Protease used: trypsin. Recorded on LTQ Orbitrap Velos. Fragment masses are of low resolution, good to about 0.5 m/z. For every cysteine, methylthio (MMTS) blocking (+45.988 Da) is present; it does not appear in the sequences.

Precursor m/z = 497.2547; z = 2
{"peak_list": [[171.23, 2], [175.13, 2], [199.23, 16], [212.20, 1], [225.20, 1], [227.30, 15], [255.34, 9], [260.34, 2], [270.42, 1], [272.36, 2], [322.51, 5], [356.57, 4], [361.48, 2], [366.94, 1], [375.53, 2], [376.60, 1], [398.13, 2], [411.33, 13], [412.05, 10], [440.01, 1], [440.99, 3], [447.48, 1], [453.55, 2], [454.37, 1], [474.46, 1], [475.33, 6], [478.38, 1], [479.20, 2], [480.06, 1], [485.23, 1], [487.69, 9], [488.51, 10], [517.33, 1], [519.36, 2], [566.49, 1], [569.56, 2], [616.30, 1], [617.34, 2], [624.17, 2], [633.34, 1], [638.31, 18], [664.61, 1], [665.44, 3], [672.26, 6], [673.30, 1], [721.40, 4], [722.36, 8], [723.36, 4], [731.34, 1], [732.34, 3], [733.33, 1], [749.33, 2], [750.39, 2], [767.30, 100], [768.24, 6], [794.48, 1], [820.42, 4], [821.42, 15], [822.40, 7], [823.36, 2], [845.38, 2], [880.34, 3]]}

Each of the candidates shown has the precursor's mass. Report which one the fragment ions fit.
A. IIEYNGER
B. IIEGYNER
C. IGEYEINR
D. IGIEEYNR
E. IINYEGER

Option A: IIEYNGER. Matching b and y ions: 11 for A, 7 for B, 6 for C, 6 for D and 7 for E.

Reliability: 99%
Labelled peaks: 199.23 -> a2 | 227.30 -> b2 | 361.48 -> y3 | 440.99 -> y7(2+) | 475.33 -> y4 | 488.51 -> prec-18(2+) | 638.31 -> y5 | 672.26 -> b6-18 | 767.30 -> y6 | 768.24 -> y6 13C | 880.34 -> y7